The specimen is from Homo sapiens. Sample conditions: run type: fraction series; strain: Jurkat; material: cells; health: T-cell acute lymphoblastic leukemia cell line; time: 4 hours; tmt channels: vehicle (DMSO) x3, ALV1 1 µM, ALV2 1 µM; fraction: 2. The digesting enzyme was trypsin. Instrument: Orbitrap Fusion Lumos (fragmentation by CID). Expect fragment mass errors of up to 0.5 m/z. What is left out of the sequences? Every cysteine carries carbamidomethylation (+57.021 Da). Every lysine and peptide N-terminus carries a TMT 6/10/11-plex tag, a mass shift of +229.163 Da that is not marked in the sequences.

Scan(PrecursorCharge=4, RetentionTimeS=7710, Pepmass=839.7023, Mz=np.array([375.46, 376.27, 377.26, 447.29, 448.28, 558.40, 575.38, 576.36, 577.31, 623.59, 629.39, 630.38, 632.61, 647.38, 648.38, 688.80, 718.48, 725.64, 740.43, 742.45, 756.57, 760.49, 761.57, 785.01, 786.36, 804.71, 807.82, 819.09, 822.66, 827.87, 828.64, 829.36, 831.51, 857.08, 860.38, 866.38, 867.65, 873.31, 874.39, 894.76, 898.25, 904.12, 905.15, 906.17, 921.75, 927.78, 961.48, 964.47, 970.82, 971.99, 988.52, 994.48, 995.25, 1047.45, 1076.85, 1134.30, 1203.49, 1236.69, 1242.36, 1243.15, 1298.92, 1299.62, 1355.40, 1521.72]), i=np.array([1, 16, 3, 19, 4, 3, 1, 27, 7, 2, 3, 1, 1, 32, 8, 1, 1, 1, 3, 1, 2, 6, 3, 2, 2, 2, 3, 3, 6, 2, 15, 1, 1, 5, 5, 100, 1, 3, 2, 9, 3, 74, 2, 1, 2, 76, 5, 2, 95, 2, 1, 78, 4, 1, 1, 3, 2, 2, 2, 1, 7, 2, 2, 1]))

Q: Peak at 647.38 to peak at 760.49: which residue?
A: It works out to 113.11, which fits leucine or isoleucine (L/I) (residue mass 113.08).

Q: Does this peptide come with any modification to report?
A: Modifications to report: none.

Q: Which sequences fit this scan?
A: {"GLPVGSPPESIISPHHTSEDSELIAEAK": "99%"}

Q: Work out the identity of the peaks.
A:
376.27 → y1
377.26 → y1 13C
447.29 → y2
448.28 → y2 13C
558.40 → y3-18
576.36 → y3
577.31 → y3 13C
629.39 → y4-18
630.38 → y4-18 13C
647.38 → y4
648.38 → y4 13C
740.43 → b6
760.49 → y5
828.64 → b22^3
866.38 → b23^3
904.12 → b24^3
927.78 → b25^3
970.82 → b26^3
994.48 → b27^3
1134.30 → b20^2
1242.36 → b22^2
1298.92 → b23^2

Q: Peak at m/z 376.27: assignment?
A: At m/z 376.27: y1, corresponding to the last residue (K), charge 1+.

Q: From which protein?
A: Utrophin (UTRN, P46939), residues 3292 to 3319.

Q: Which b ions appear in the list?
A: b6, b20, b22, b23, b24, b25, b26 and b27.

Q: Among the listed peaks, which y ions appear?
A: y1, y2, y3, y4 and y5.